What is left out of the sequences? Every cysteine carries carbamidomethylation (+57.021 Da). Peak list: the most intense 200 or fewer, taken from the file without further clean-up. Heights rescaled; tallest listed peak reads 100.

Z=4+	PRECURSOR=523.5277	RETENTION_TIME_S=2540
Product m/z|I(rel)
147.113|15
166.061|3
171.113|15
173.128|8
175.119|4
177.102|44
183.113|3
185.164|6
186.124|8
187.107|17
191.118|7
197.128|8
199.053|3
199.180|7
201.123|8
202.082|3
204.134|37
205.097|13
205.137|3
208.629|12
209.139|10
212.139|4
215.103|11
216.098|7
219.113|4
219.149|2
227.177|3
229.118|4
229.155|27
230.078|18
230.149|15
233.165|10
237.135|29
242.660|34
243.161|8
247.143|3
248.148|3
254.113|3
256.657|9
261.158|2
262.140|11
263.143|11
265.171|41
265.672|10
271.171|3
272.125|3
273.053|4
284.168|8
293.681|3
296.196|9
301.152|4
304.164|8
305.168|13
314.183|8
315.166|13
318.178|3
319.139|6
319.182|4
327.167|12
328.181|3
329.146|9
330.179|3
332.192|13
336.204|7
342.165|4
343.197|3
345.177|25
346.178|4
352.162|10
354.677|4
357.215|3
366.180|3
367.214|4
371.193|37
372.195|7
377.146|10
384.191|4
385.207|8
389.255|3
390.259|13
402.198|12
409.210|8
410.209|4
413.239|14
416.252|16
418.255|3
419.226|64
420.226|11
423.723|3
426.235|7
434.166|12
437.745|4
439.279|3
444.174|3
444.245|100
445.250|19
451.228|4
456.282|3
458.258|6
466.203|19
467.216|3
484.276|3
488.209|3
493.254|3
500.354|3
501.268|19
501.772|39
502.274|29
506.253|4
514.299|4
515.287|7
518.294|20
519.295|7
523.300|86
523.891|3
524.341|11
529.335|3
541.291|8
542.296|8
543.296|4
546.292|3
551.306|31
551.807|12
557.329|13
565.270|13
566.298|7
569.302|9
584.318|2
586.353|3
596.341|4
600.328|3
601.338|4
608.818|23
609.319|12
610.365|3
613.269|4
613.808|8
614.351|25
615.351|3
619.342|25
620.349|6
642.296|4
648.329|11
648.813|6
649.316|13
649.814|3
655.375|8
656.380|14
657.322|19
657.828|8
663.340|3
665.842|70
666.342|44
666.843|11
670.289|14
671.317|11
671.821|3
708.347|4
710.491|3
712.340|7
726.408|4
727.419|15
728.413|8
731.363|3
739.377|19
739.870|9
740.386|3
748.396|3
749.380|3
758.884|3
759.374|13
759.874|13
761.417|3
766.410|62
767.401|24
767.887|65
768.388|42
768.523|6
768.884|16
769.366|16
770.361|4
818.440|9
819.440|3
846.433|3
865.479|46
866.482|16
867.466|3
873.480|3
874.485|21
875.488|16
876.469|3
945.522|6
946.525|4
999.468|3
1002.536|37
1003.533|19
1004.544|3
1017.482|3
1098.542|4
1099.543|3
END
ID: TKDVIGFNDVHVFTVSQGK (confident)
Theoretical neutral mass: 2090.0797 Da | Mass error: +1.0 ppm | Bonds covered: 17 of 18 | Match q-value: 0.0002 | Protein match: Apolipophorin (PSYICH_LOCUS3168, A0A9P0CET2) | Position in protein: 3238-3256 | Protein's organism: Psylliodes chrysocephalus
Fragment assignments: {"147.113": "y1", "171.113": "internal IG", "173.128": "internal TV-28", "177.102": "internal GF-28", "183.113": "internal TV-18", "186.124": "y2-18", "187.107": "y2-17", "201.123": "internal TV", "202.082": "internal ND-28", "204.134": "y2", "205.097": "internal GF", "205.137": "y2 isotope", "209.139": "internal VH-28", "212.139": "b2-18", "215.103": "internal DV", "216.098": "internal SQ", "219.149": "internal VF-28", "230.078": "internal ND", "230.149": "b2", "237.135": "internal VH", "247.143": "internal VF", "314.183": "y3-18", "315.166": "y3-17", "319.139": "internal GFN", "327.167": "b3-18", "329.146": "internal NDV", "332.192": "y3", "336.204": "internal VHV", "343.197": "internal KDV", "345.177": "b3", "346.178": "b3 isotope", "352.162": "internal DVH", "377.146": "internal FND", "385.207": "internal DVIG", "402.198": "y4-17", "416.252": "a4", "419.226": "y4", "420.226": "y4 isotope", "426.235": "b4-18", "434.166": "internal GFND", "444.245": "b4", "445.250": "b4 isotope", "451.228": "internal DVHV", "456.282": "internal KDVI", "466.203": "internal NDVH", "493.254": "y13^3+", "501.268": "y5-17", "501.772": "y9^2+", "502.274": "y9^2+ isotope", "518.294": "y5", "519.295": "y5 isotope", "529.335": "a5", "542.296": "y10-18^2+", "551.306": "y10^2+", "551.807": "y10^2+ isotope", "557.329": "b5", "586.353": "a6", "596.341": "b6-18", "608.818": "y11^2+", "609.319": "y11^2+ isotope", "613.808": "b11^2+", "614.351": "b6", "615.351": "b6 isotope", "619.342": "y6", "620.349": "y6 isotope", "657.322": "y12-17^2+", "657.828": "y12-17^2+ isotope", "665.842": "y12^2+", "666.342": "y12^2+ isotope", "666.843": "y12^2+ 2nd isotope", "739.377": "y13^2+", "748.396": "y7-18", "749.380": "y7-17", "758.884": "y14-18^2+", "759.374": "y14-17^2+", "759.874": "y14-17^2+ isotope", "761.417": "b7", "766.410": "y7", "767.887": "y14^2+", "768.388": "y14^2+ isotope", "768.884": "y14^2+ 2nd isotope", "865.479": "y8", "866.482": "y8 isotope", "1002.536": "y9", "1003.533": "y9 isotope", "1004.544": "y9 2nd isotope"}

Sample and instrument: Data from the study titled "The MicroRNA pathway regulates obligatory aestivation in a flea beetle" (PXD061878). Organism: Psylliodes chrysocephalus. Conditions of this sample: material: whole body, adult females (pool of 4). The proteins underwent trypsin digestion. Which instrument and fragmentation? Q Exactive and HCD.